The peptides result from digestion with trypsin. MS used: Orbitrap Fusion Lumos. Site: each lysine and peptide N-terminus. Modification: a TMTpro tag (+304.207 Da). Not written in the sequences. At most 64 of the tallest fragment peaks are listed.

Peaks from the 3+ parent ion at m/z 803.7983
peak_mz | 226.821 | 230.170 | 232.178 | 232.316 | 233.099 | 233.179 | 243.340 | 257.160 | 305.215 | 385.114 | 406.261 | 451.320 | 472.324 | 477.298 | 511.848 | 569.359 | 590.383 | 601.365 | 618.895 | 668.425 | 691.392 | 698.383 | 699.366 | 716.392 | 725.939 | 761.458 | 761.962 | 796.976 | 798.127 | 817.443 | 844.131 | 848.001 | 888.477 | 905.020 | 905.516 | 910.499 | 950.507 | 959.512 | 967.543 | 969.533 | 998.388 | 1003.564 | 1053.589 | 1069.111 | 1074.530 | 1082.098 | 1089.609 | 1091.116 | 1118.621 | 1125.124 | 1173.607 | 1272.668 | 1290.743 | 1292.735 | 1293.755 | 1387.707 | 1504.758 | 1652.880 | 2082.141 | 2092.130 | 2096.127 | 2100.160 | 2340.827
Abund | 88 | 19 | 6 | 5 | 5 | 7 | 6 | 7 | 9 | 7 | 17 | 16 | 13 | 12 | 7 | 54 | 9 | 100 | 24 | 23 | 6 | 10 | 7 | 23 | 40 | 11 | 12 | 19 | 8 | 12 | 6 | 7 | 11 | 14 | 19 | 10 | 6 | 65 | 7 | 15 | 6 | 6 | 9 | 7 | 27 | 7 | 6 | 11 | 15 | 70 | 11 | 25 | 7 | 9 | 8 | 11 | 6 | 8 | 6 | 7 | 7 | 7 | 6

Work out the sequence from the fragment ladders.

Neutral precursor mass: 2408.373 Da, from m/z 803.7983 at charge 3+.

The y series is read from the C-terminus and starts from water plus a proton (19.018):
y? 472.324: +453.306 = a gap of unknown composition
y? 601.365: +129.041 = E
y? 716.392: +115.027 = possibly D
y? 817.443: +101.051 = T
y? 888.477: +71.034 = A
y? 959.512: +71.035 = A
y? 1074.530: +115.018 = D
y? 1173.607: +99.077 = V
y? 1272.668: +99.061 = V
y? 1387.707: +115.039 = D
From the last y ion to the intact peptide (MH+): 1021.67 = a gap of unknown composition

b ions, from the N-terminus, starting at a proton (1.007):
b1 406.261: +405.254 = T with the terminal +304.21
b2 477.298: +71.037 = A
b3 590.383: +113.085 = L/I

From b 590.383, y 1387.707 and the neutral mass: 432.30 = K(+304.21)

Reading, N- to C-terminus: TALKDVVDAAT[115.027]E[453.306] (unresolved stretches are given as masses). Leu and Ile weigh the same, so both are written L.

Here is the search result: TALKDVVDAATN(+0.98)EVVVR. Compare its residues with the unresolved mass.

N(+0.98) accounts for the 115.027 gap (calc. 115.027).
VVVR accounts for the 453.306 gap (calc. 453.306).
Whole peptide: calculated 2408.377 Da, measured 2408.373.

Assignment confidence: 99%
Marked peaks: y2-NH3 (257.160), whole tag (305.215), b1 (406.261), y4 (472.324), b2 (477.298), b4(2+) (511.848), b5(2+) (569.359), b3 (590.383), y5 (601.365), b6(2+) (618.895), b7(2+) (668.425), y6-H2O (698.383), y6-NH3 (699.366), y6 (716.392), b8(2+) (725.939), b9(2+) (761.458), b9(2+)+i (761.962), b10(2+) (796.976), precursor-NH3(3+) (798.127), y7 (817.443), y8 (888.477), b12(2+) (905.020), b12(2+)+i (905.516), y14(2+) (910.499), y9 (959.512), b13(2+) (969.533), y10 (1074.530), y11 (1173.607), y12 (1272.668), y13 (1387.707)